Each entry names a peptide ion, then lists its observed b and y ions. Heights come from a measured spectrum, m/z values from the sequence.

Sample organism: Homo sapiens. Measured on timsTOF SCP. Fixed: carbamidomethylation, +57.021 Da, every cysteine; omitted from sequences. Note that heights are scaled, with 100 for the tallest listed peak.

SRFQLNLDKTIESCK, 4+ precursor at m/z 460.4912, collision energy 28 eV
244.140 100% b2
307.143 38% y2
391.209 57% b3
394.175 34% y3
433.226 30% y7^2+
490.740 35% y8^2+
519.267 61% b4
523.218 54% y4
547.282 92% y9^2+
602.328 50% b10^2+
604.303 35% y10^2+
632.352 31% b5
636.302 14% y5
737.350 34% y6
746.394 25% b6
859.478 25% b7
876.459 15% y14^2+
980.472 31% y8

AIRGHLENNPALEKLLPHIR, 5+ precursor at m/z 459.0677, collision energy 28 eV
288.203 100% y2
324.701 67% b6^2+
389.222 86% b7^2+
398.251 43% b4
425.262 56% y3
446.243 87% b8^2+
503.265 64% b9^2+
522.315 97% y4
535.310 60% b5
587.310 91% b11^2+
635.399 71% y5
648.394 30% b6
748.483 24% y6
777.437 86% b7
876.578 51% y7

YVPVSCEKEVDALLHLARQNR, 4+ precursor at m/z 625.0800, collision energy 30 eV
263.139 36% b2
360.192 100% b3
379.225 53% y6^2+
417.220 43% y3
447.754 50% y7^2+
504.297 60% y8^2+
560.839 53% y9^2+
596.357 41% y10^2+
653.871 53% y11^2+
703.405 63% y12^2+
767.926 57% y13^2+
831.974 25% y14^2+
835.365 61% b7
894.502 20% y7
896.495 63% y15^2+
963.460 40% b8
1020.026 47% y17^2+

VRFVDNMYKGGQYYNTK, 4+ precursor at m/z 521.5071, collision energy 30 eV
403.245 15% b3
513.247 68% b8^2+
525.267 100% y4
529.767 72% y9^2+
688.330 79% y5
731.383 53% b6
862.424 33% b7
930.432 60% y8

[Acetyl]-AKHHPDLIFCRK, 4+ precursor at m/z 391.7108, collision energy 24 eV
232.126 7% y3^2+
242.150 12% b2
303.214 24% y2
305.660 15% y4^2+
307.164 13% b5^2+
362.202 28% y5^2+
364.677 44% b6^2+
379.209 15% b3
418.744 12% y6^2+
421.219 41% b7^2+
463.245 78% y3
476.258 12% y7^2+
516.268 30% b4
524.784 19% y8^2+
593.313 8% y9^2+
610.313 100% y4
613.320 6% b5
723.397 42% y5
728.347 10% b6
836.481 19% y6
841.432 6% b7
951.508 13% y7
1048.561 6% y8

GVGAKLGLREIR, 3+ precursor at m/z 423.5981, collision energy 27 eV
288.203 19% y2
343.719 27% y5^2+
372.230 34% y6^2+
417.246 37% y3
428.772 44% y7^2+
492.819 29% y8^2+
528.338 20% y9^2+
556.849 100% y10^2+
606.383 30% y11^2+
743.452 32% y6
856.536 20% y7

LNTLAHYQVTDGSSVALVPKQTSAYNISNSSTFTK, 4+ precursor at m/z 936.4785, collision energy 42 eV
248.160 69% y2
329.182 81% b3
395.229 29% y3
436.211 69% y8^2+
513.303 29% b5
520.780 78% b9^2+
549.775 100% y10^2+
583.309 34% y5
628.817 73% b11^2+
631.307 75% y11^2+
650.362 99% b6
657.328 99% b12^2+
670.341 67% y6
700.844 90% b13^2+
744.360 82% b14^2+
784.384 70% y7
829.413 53% b16^2+
871.416 44% y8
885.955 67% b17^2+
937.468 81% y17^2+
984.500 88% y9
1040.552 73% b9
1079.063 42% y20^2+
1098.543 29% y10

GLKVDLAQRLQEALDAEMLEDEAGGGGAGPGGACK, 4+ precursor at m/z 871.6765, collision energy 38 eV
307.143 54% y2
398.276 48% b4
416.193 73% y10^2+
473.214 100% y12^2+
492.223 33% y5
513.303 47% b5
547.838 33% b10^2+
573.254 62% y14^2+
589.276 53% y6
611.867 79% b11^2+
646.298 66% y7
695.289 88% y16^2+
697.424 49% b7
711.907 69% b13^2+
717.335 9% y8
768.449 60% b14^2+
774.356 70% y9
825.962 66% b15^2+
831.378 22% y10
861.481 72% b16^2+
888.399 65% y11
926.002 61% b17^2+
945.421 21% y12
991.522 10% b18^2+
1016.458 54% y13
1048.064 43% b19^2+

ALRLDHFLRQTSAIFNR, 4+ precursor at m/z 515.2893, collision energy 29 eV
289.162 30% y2
341.230 40% b3
353.703 99% b6^2+
427.238 19% b7^2+
436.230 100% y3
483.780 61% b8^2+
549.314 30% y4
561.830 28% b9^2+
569.341 29% b5
603.341 39% y10^2+
620.352 32% y5
676.875 28% y11^2+
706.399 44% b6
707.383 6% y6
719.899 36% b12^2+
755.418 21% b13^2+
936.490 7% y8

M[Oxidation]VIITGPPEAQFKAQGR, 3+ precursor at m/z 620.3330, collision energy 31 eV
247.111 34% b2
360.195 70% b3
360.199 29% y3
431.236 57% y4
473.279 48% b4
559.331 54% y5
566.299 31% y10^2+
574.327 33% b5
614.825 100% y11^2+
643.336 57% y12^2+
693.860 83% y13^2+
706.399 20% y6
728.401 42% b7
750.400 31% b14^2+
750.402 29% y14^2+
806.944 23% y15^2+
834.458 23% y7
856.478 41% y16^2+
1034.538 29% y9
1131.591 5% y10
1285.665 16% y12

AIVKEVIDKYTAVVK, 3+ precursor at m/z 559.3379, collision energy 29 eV
246.181 91% y2
284.197 100% b3
345.250 50% y3
404.750 28% y7^2+
412.292 36% b4
462.263 53% y8^2+
517.334 40% y5
518.805 27% y9^2+
541.334 53% b5
568.340 57% y10^2+
632.861 6% y11^2+
640.403 52% b6
666.382 39% b12^2+
680.398 31% y6
696.909 46% y12^2+
746.443 35% y13^2+
753.487 23% b7
808.493 8% y7
868.514 55% b8
923.520 18% y8